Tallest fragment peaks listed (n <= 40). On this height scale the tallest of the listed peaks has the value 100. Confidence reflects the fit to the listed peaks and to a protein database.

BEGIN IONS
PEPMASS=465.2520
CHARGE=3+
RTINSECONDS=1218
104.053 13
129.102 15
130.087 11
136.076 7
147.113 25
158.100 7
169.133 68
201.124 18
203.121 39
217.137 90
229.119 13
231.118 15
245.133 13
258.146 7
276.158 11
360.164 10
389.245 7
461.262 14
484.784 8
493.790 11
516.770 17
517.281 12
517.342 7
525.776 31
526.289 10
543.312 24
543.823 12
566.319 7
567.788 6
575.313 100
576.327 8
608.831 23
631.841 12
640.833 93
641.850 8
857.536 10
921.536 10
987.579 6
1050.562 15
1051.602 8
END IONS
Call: LMVEM[Oxidation]EKKLEK, probability 0.99
PTMs: oxidation on M5
Monoisotopic mass: 1392.7357 Da
Precursor mass error: -1.1 ppm
Protein match: Creatine kinase M-type (CKM, P06732)
Protein positions: 359-369
Neutral mass: 1392.734 Da
Order not shown by the fragments: M5-K7
Peak annotations: immonium M at 104.053, y1-H2O at 129.102, y1-NH3 at 130.087, y1 at 147.113, int VE-CO at 201.124, int MV-CO at 203.121, a2 at 217.137, int VE at 229.119, int MV at 231.118, b2 at 245.133, y2-H2O at 258.146, y2 at 276.158, int MVE at 360.164, y3 at 389.245, y7²⁺ at 461.262, y8-H2O²⁺ at 516.770, y4 at 517.342, y8²⁺ at 525.776, y9-H2O²⁺ at 566.319, y9²⁺ at 575.313, y10-H2O²⁺ at 631.841, y10²⁺ at 640.833, y8 at 1050.562

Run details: Organism of origin: Homo sapiens. The protein sample was treated with trypsin for digestion. Which fragmentation method? HCD.